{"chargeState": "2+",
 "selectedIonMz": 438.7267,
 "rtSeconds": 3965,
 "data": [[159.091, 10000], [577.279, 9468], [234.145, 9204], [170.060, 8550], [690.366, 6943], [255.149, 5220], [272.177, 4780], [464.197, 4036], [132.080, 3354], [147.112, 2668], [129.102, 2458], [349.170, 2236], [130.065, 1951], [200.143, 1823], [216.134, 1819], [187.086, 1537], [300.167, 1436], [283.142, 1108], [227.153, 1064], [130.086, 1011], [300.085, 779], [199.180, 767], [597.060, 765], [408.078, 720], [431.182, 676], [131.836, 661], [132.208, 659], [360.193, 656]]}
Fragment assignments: 147.112: y(1); 234.145: y(2); 349.170: y(3); 464.197: y(4); 577.279: y(5); 690.366: y(6); 300.167: b(2); 129.102: y(1)-H2O; 130.086: y(1)-NH3; 216.134: y(2)-H2O; 272.177: a(2); 159.091: imm W
What it could be:
1) WLLDDSK | 99%
Modifications: none; Chemical formula: C40H61N9O13; Error: -0.0 ppm; Share of listed intensity explained: 65%; Bond coverage: 6 of 6; Measured neutral mass: 875.439 Da; Cleavage: one end was not made by the enzyme; Order not shown by the fragments: none

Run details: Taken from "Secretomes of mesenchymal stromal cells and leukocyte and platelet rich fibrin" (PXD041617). The analysed material came from Homo sapiens. The sample: material: L-PRF conditioned medium; extract: conditioned medium, 3 kDa ultrafiltration. Digestion enzyme: trypsin. Fragmentation by HCD; spectra measured on LTQ Orbitrap Elite.